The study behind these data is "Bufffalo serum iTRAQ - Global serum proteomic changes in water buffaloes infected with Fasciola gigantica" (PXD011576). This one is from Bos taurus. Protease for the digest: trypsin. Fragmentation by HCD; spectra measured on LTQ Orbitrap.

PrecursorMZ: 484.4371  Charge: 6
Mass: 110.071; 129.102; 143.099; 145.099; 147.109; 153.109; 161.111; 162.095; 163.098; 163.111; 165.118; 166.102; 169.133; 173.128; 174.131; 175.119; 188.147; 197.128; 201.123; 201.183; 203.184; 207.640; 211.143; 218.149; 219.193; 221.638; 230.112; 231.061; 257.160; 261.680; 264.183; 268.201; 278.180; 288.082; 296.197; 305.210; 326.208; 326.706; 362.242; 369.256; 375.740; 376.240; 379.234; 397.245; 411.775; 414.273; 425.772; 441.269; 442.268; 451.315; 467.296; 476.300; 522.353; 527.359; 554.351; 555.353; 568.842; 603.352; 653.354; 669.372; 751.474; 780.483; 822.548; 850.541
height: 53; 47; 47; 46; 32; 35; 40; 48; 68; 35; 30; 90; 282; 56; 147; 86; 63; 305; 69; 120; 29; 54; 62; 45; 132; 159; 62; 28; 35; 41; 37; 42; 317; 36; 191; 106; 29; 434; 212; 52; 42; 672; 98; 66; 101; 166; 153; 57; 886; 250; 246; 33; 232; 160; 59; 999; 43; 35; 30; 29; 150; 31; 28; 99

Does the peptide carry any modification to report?
Yes. Modification(s): an iTRAQ 8-plex tag on the N-terminus and an iTRAQ 8-plex tag on K22.

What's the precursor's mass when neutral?
By the relation M = (m/z − 1.00728) × 6, M is 2900.579 Da.

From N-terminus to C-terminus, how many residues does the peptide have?
Residues: 22.

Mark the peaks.
imm. H 110.071
internal PV-CO 169.133
internal VT-CO 173.128
internal PV 197.128
internal VT 201.123
internal IP 211.143
b1 2+ 221.638
internal TQ 230.112
internal DD 231.061
y2 2+ 261.680
b2 2+ 278.180
internal DDG 288.082
internal PVV 296.197
whole tag 305.210
b3 2+ 326.706
b4 2+ 376.240
internal PVVT 397.245
a1 414.273
b5 2+ 425.772
b1 442.268
y1 451.315
b6-H2O 2+ 467.296
b6 2+ 476.300
y2 522.353
a2 527.359
b2 555.353
b8 2+ 568.842
b9-H2O 2+ 603.352
b10 2+ 669.372
b4 751.474
a5 822.548
b5 850.541

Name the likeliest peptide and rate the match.
(itraq8)-HIPVVTQGSNVQSLTQDDGVAK(itraq8)
Confidence: 99%